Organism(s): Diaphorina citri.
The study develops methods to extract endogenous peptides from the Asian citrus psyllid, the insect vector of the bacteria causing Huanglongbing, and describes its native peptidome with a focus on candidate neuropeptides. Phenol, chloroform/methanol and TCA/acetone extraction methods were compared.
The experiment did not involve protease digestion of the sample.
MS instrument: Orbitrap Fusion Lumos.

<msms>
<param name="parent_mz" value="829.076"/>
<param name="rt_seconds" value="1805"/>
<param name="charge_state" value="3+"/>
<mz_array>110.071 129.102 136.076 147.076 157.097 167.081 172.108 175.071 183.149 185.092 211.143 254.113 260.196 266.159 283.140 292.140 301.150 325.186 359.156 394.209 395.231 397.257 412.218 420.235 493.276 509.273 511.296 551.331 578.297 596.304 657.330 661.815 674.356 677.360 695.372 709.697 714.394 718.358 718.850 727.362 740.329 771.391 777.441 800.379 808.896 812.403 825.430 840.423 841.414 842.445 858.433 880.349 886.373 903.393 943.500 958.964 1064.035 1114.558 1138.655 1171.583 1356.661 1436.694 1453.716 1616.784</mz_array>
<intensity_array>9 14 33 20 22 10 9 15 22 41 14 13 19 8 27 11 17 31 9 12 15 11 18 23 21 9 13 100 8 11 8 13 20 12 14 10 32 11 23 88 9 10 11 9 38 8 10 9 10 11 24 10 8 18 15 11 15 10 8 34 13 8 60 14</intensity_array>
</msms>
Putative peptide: SSPSPINSVYPGQGGNTQYPGHKI
Chance of being right: 99%
Elemental formula: C109H165N31O36; Theoretical neutral mass: 2484.2034 Da; Backbone bonds with an ion: 15 of 23; Protein match: Protein TFG isoform X1 (LOC103506133, A0A1S3CVP0); Neutral mass: 2484.206 Da; Order not shown by the fragments: P3-S4, P5-I6, N7-S8, G12-Q13, G15-N16, P20-G21, K23-I24
Explained peaks: {"y5": 551.331, "y14 2+": 727.362, "y14": 1453.716, "internal SP": 185.092, "y15 2+": 808.896, "y11": 1171.583, "imm Y": 136.076, "y6": 714.394, "internal PIN": 325.186, "internal PGQ": 283.140, "y16 2+": 858.433, "internal PGHK": 420.235, "y14-NH3 2+": 718.850, "internal SP-CO": 157.097, "internal PI-CO": 183.149, "a2": 147.076, "y2": 260.196, "internal SPIN": 412.218, "internal NSV": 301.150, "internal PSPI": 395.231, "y8": 943.500, "y20 2+": 1064.035, "b2": 175.071, "y15": 1616.784, "internal PI": 211.143, "y13": 1356.661, "b3-H2O": 254.113, "y7": 842.445, "internal PGH": 292.140, "y3": 397.257, "internal PSPINS": 596.304, "y14-H2O 2+": 718.358, "y18 2+": 958.964, "internal SP-H2O": 167.081, "y7-NH3": 825.430, "y10": 1114.558, "y15-NH3 2+": 800.379, "b4": 359.156, "internal PSPIN": 509.273, "imm H": 110.071, "y14-NH3": 1436.694, "internal HK": 266.159}